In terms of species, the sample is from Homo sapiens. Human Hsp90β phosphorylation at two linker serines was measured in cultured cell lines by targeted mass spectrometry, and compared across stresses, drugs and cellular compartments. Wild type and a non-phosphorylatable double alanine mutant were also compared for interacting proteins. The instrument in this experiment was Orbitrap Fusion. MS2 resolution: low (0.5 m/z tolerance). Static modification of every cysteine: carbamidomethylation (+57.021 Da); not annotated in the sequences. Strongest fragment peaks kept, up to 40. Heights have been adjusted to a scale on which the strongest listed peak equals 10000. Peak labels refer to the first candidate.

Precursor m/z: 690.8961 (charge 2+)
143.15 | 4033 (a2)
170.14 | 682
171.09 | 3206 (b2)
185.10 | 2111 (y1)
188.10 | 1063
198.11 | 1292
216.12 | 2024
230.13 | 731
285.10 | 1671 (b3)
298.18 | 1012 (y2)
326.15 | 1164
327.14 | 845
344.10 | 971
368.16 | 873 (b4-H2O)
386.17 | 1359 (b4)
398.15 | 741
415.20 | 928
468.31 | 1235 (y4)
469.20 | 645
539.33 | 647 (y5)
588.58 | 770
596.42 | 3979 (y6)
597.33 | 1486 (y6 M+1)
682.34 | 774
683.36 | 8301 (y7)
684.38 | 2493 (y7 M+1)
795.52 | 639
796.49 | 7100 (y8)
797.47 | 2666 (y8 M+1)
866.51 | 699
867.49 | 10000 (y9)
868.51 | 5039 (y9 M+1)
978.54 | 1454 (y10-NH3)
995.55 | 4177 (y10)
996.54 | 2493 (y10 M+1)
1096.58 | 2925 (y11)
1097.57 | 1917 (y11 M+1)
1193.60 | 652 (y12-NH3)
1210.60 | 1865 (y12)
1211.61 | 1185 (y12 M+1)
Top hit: AVNTQALSGAGILR[Label:13C(6)15N(4)]
Conf.: 0.99
Modified residues: a heavy SILAC label on R14; Precursor mass error: +1.2 ppm; Cleavages seen: 11 of 13; Source protein: Sorting nexin-2 (SNX2, O60749); Organism: Homo sapiens; Precursor neutral mass: 1379.778 Da